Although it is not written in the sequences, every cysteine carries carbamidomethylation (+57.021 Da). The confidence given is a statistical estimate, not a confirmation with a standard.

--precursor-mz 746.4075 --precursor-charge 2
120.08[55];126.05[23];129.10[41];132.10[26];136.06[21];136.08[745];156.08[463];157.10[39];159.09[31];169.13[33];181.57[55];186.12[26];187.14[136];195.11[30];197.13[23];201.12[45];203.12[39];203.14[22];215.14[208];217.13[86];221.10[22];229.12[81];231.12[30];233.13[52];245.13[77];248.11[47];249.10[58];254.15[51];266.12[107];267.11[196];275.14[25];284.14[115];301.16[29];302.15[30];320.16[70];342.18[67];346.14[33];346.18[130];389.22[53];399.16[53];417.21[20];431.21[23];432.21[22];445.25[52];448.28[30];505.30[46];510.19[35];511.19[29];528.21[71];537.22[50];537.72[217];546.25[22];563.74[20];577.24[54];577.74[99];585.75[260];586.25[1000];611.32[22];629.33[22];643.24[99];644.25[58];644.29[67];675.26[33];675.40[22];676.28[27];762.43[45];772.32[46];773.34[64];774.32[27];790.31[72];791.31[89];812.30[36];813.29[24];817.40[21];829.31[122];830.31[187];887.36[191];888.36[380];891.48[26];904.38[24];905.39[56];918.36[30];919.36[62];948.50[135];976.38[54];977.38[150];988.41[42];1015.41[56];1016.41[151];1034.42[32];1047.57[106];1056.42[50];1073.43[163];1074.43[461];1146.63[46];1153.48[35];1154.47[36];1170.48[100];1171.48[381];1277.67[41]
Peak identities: y1 = 132.10; y4 = 448.28; y5 = 505.30; y7 = 675.40; y8 = 762.43; y9 = 891.48; y10 = 948.50; y11 = 1047.57; y12 = 1146.63; y13 = 1277.67; b2 = 215.14; b3 = 346.18; b4 = 445.25; b8 = 817.40; b2-H2O = 197.13; a2 = 187.14
Best candidate: TLMVVGESGLGKSTL [0.90]
Modified residues: none; Chemical formula: C64H114N16O22S; Monoisotopic mass: 1490.8014 Da; Share of listed intensity explained: 12%; Bonds covered: 10 of 14; Neutral mass: 1490.800 Da; Order not shown by the fragments: T1-L2, G9-L10, K12-T14

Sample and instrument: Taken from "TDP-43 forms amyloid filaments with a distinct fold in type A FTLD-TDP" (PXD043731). Sample: Homo sapiens. The enzyme used for digestion was chymotrypsin. Acquisition details: instrument Orbitrap Eclipse, fragmentation HCD.